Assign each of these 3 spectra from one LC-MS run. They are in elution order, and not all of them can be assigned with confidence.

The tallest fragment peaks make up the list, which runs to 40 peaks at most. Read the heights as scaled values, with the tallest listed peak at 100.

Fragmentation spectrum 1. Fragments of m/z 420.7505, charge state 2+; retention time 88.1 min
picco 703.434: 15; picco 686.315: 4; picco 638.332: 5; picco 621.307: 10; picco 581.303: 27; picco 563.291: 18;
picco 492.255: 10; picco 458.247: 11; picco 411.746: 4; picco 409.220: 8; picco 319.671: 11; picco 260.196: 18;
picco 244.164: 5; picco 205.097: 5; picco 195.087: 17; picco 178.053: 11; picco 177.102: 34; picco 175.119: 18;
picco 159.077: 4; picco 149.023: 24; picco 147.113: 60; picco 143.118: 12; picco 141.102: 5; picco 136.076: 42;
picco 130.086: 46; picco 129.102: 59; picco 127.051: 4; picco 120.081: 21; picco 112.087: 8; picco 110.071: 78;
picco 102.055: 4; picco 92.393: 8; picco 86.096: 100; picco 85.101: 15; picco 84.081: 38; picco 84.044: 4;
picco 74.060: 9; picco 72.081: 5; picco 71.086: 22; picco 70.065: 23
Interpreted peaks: 74.060 imm T, 84.081 imm K-NH3, 86.096 imm L/I, 110.071 imm H, 129.102 y1-H2O, 130.086 y1-NH3, 147.113 y1, 159.077 internal GT, 195.087 b2, 260.196 y2, 409.220 b4, 411.746 prec-H2O++, 492.255 b5-H2O, 563.291 b6-H2O, 581.303 b6, 703.434 y7
First choice: HGTITALK
Reliability: probable
Chemical formula: C37H65N11O11; Share of listed intensity explained: 62%; Precursor neutral mass: 839.486 Da

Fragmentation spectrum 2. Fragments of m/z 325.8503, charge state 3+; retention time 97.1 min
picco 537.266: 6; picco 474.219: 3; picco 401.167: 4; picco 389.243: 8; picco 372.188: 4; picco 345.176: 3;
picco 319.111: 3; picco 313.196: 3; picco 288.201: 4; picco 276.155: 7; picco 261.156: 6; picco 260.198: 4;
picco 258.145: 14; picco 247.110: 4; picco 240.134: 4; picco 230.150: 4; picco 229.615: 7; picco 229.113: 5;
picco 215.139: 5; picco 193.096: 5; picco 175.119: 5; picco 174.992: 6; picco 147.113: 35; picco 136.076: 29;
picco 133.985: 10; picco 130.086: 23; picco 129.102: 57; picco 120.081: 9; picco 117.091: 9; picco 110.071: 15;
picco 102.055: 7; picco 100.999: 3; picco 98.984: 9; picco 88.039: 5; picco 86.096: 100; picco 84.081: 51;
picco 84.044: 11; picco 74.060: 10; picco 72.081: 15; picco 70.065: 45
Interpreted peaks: 74.060 y1++, 84.044 imm E-H2O, 84.081 imm K-NH3, 86.096 imm L/I, 88.039 imm D, 102.055 imm E, 129.102 y1-H2O, 130.086 y1-NH3, 147.113 y1, 230.150 b2, 258.145 y2-H2O, 276.155 y2, 345.176 b3, 389.243 y3, 474.219 b4
First choice: TKDELLEK
Reliability: probable
Chemical formula: C42H74N10O16; Share of listed intensity explained: 60%; Precursor neutral mass: 974.529 Da

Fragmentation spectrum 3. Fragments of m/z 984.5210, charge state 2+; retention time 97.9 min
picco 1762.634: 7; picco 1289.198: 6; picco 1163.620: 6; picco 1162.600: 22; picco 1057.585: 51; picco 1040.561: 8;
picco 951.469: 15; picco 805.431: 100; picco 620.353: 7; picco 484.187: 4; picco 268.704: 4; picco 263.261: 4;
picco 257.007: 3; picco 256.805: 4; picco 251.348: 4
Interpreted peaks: no ion series assigned
First choice: not identified
Precursor neutral mass: 1967.027 Da

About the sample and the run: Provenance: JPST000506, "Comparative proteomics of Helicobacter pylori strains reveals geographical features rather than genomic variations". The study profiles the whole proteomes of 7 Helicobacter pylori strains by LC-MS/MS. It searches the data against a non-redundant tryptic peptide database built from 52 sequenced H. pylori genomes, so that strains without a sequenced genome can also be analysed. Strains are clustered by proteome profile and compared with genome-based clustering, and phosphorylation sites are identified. Sample details: organism: Helicobacter pylori. The proteins had been digested by trypsin.